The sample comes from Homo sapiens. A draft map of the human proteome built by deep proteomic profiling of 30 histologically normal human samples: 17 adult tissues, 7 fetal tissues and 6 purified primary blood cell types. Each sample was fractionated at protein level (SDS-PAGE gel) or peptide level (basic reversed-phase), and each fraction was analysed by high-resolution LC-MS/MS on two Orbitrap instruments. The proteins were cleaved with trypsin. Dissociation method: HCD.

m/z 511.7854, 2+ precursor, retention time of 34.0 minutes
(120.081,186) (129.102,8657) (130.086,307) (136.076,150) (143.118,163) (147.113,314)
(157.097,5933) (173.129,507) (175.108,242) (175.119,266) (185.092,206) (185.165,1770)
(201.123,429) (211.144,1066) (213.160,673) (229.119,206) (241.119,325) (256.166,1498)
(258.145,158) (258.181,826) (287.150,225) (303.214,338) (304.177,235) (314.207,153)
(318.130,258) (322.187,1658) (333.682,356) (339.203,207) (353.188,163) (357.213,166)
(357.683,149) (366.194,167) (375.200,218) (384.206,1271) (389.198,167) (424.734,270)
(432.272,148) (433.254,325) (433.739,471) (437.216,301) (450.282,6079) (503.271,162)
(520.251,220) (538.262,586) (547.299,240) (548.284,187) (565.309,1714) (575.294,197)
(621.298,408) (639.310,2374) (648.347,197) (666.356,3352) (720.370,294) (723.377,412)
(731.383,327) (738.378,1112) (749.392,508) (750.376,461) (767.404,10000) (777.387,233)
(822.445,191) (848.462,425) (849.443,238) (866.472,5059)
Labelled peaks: 147.113: y1, 303.214: y2, 450.282: y3, 565.309: y4, 666.356: y5, 333.682: y5++, 767.404: y6, 384.206: y6++, 866.472: y7, 433.739: y7++, 157.097: b1, 256.166: b2, 357.213: b3, 130.086: y1-NH3, 432.272: y3-H2O, 433.254: y3-NH3, 547.299: y4-H2O, 548.284: y4-NH3, 648.347: y5-H2O, 749.392: y6-H2O, 750.376: y6-NH3, 375.200: y6-H2O++, 848.462: y7-H2O, 849.443: y7-NH3, 424.734: y7-H2O++, 339.203: b3-H2O, 129.102: a1, 503.271: precursor-NH3++, 173.129: internal VT-CO, 201.123: internal VT, 304.177: internal FR, 318.130: internal TTD, 520.251: internal TDFR, 120.081: F immonium
Sequence: [Carbamyl]-IVTTDFRK [high, 99%]
Mods: carbamylation on the N-terminus
Molecular formula: C45H75N13O14
Error: +0.6 ppm
Explained intensity: 77%
Bonds covered: 7 of 7
Taxon: Homo sapiens
Residues whose order the peaks leave open: none